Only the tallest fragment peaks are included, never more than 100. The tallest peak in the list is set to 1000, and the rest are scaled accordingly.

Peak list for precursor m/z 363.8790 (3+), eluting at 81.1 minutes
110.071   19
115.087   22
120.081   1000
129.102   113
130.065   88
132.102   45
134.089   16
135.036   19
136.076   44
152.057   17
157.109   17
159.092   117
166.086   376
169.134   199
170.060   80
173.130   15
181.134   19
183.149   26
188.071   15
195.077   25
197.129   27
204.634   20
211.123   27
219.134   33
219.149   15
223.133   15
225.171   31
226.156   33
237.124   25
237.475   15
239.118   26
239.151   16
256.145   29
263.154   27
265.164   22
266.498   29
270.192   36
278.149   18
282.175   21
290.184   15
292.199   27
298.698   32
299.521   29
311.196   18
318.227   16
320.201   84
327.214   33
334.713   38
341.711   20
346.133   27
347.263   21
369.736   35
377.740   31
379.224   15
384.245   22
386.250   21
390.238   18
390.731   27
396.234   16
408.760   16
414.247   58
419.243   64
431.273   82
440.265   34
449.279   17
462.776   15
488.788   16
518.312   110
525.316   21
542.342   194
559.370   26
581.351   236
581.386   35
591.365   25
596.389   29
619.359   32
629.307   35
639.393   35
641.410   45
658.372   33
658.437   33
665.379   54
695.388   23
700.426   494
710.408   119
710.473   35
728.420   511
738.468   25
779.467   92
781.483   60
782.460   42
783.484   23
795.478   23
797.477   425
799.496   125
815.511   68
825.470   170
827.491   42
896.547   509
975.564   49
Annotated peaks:
imm(F) 120.081
imm(W) 159.092
y1 166.086
b2 270.192
b3 327.214
a4 386.250
b4-H2O 396.234
b4 414.247
b8 2+ 462.776
b5-NH3 525.316
b5 542.342
a6 700.426
b6-H2O 710.408
b6 728.420
a7 797.477
b7 825.470
Candidates, best first:
* RLGSKWPVF (prob. 99%)
Mods: none | Formula: C53H80N14O11 | Precursor error: +1.9 ppm | Matched intensity: 49% | Cleavages seen: 7 of 8 | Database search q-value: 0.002 | Protein match: Wolframin (WFS1, O76024) | Position in protein: 832-840 | Precursor neutral mass: 1088.615 Da

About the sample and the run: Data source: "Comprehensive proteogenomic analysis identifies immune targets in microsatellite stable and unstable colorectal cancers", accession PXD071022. Sampled organism(s): Homo sapiens. Recorded for this sample: material: primary tumor tissue (large intestine); clinical group: colorectal adenocarcinoma; extract: HLA class I peptides (W6/32 immunoprecipitation). Which protease was used? None; the peptides were measured undigested. Spectra were acquired on Orbitrap Ascend.